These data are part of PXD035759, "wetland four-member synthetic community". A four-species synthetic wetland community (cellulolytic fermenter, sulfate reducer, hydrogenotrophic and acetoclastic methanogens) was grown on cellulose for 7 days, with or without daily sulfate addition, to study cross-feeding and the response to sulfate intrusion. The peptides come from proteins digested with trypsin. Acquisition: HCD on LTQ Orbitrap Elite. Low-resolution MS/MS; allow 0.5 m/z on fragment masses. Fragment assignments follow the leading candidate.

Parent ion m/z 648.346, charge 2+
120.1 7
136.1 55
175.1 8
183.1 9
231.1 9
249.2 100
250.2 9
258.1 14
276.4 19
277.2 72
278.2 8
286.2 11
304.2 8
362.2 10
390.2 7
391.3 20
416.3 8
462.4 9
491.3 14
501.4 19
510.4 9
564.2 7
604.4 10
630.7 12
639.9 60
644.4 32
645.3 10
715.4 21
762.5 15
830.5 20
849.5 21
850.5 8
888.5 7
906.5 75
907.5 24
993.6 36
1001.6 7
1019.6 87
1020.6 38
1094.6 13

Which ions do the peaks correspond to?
{"y3 +NTK": 362.2, "y4 +E": 491.3, "y5 +I": 604.4, "y7 +GT": 762.5, "y8 +S": 849.5, "y9 +G": 906.5, "y10 +L": 1019.6, "y10²⁺": 510.4, "b2 +YL": 277.2, "b3 +L": 390.2, "y2-NH3": 231.1, "y8-H2O²⁺": 416.3, "y9-H2O": 888.5, "y10-H2O": 1001.6, "y10-H2O²⁺": 501.4, "a2": 249.2, "y8 M+1": 850.5, "y9 M+1": 907.5, "y10 M+1": 1020.6}

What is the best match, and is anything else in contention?
YLLGSGTIENTK
Assignment confidence: 0.99
Next best: none found

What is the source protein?
Carbohydrate binding family 6 (Ccel_1240, B8I0M1, Ruminiclostridium cellulolyticum), residues 496 to 507 (other genes whose proteins hold it: 1).

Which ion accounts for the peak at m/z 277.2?
What appears at m/z 277.2 is b2, namely the first 2 residues (YL), charge 1+.